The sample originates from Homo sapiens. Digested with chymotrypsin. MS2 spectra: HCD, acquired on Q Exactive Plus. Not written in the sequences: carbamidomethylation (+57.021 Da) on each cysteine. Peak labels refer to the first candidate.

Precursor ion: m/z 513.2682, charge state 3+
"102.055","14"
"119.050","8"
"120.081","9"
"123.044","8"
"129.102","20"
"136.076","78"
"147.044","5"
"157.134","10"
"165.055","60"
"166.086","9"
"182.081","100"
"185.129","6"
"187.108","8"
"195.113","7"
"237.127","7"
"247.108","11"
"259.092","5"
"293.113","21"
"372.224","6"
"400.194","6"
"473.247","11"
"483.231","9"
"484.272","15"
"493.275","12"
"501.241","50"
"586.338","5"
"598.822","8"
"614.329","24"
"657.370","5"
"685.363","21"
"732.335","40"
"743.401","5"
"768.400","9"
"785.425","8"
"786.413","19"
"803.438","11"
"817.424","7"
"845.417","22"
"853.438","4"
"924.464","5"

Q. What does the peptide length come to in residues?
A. 13 residues in total.

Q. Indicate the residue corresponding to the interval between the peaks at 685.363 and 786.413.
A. A difference of 101.050 is observed; it matches threonine (T), residue mass 101.048.

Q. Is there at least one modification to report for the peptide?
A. Modifications to report: none.

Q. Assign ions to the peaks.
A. 182.081: y1 | 853.438: y7 | 924.464: y8 | 400.194: b3 | 501.241: b4 | 614.329: b5 | 685.363: b6 | 786.413: b7 | 493.275: b9(2+) | 293.113: y2-18 | 483.231: b4-18 | 768.400: b7-18 | 484.272: b9-18(2+) | 473.247: a4 | 657.370: a6 | 157.134: int LA-28 | 185.129: int LA | 259.092: int EE | 372.224: int ATKA | 102.055: immonium E | 136.076: immonium Y

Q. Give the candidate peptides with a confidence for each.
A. RENTLATKAIEEY
How sure: firm, 99%
Other candidates: none found

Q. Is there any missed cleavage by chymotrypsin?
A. 1 (after L5).

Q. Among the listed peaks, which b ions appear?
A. b3, b4, b5, b6, b7 and b9.